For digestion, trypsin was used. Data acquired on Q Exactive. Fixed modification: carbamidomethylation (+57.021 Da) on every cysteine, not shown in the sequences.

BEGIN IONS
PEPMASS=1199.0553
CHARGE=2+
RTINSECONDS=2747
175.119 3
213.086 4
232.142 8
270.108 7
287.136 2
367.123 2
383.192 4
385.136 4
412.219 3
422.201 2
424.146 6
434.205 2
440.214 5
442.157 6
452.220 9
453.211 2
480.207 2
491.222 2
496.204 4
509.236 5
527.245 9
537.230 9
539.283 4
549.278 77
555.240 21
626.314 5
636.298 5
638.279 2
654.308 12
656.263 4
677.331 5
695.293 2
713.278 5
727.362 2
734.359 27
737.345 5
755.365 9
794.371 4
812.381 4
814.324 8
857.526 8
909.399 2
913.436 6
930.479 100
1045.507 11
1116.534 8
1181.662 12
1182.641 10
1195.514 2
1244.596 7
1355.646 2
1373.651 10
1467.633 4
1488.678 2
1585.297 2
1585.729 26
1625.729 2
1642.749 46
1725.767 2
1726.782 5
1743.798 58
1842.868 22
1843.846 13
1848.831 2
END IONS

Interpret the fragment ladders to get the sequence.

With m/z 1199.0553 and charge 2+, the precursor has a neutral mass of 2396.096 Da.

y-ion series, C-terminus onward, starting at 19.018 (water plus a proton):
y1 175.119: +156.101 = R
y2 232.142: +57.023 = G
y4 452.220: +220.078 = a gap (could be G + Y, in either order)
y5 549.278: +97.058 = P
y6 677.331: +128.053 = Q
y7 734.359: +57.028 = G
y9 930.479: +196.120 = a gap (could be P + V, in either order)
y10 1045.507: +115.028 = D
y11 1116.534: +71.027 = A
y12 1244.596: +128.062 = Q
y13 1373.651: +129.055 = E
y14 1488.678: +115.027 = D
y15 1585.729: +97.051 = P
y16 1642.749: +57.020 = G
y17 1743.798: +101.049 = T
y18 1842.868: +99.070 = V
Interval from the last y ion to the full peptide (MH+): 554.24 = residues not identified by this step

b series | from N-terminus | start H+ (1.007):
b 270.108: +269.101 = residues not identified by this step
b 385.136: +115.028 = D
b 442.157: +57.021 = G
b 555.240: +113.083 = L/I
b 654.308: +99.068 = V
b 755.365: +101.057 = T
b 812.381: +57.016 = G
b 1467.633: +655.252 = residues not identified by this step
b 1848.831: +381.198 = residues not identified by this step

Reading, N- to C-terminus: <269.101>DGLVTGPDEQAD<196.120>GQP<220.078>GR (unresolved stretches are given as masses). Read L as L or I.

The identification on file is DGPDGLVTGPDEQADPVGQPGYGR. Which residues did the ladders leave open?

The gap of 269.101 is DGP, calculated 269.101.
The gap of 196.120 is PV, calculated 196.121.
The gap of 220.078 is GY, calculated 220.085.
Its calculated mass is 2396.088 Da, and the precursor gives 2396.096.

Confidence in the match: 99%
Fragment matches:
y1: 175.119
int PD: 213.086
y2: 232.142
b3: 270.108
b4-H2O: 367.123
int PDGL: 383.192
b4: 385.136
b5-H2O: 424.146
b5: 442.157
y4: 452.220
a6: 527.245
b6-H2O: 537.230
y5: 549.278
b6: 555.240
a7: 626.314
b7-H2O: 636.298
b7: 654.308
y6: 677.331
a8: 727.362
y7: 734.359
b8-H2O: 737.345
b8: 755.365
b9-H2O: 794.371
b9: 812.381
y9: 930.479
y10: 1045.507
y11: 1116.534
y12: 1244.596
y13-H2O: 1355.646
y13: 1373.651
b15: 1467.633
y14: 1488.678
y15: 1585.729
y16-NH3: 1625.729
y16: 1642.749
y17-H2O: 1725.767
y17-NH3: 1726.782
y17: 1743.798
y18: 1842.868
b19: 1848.831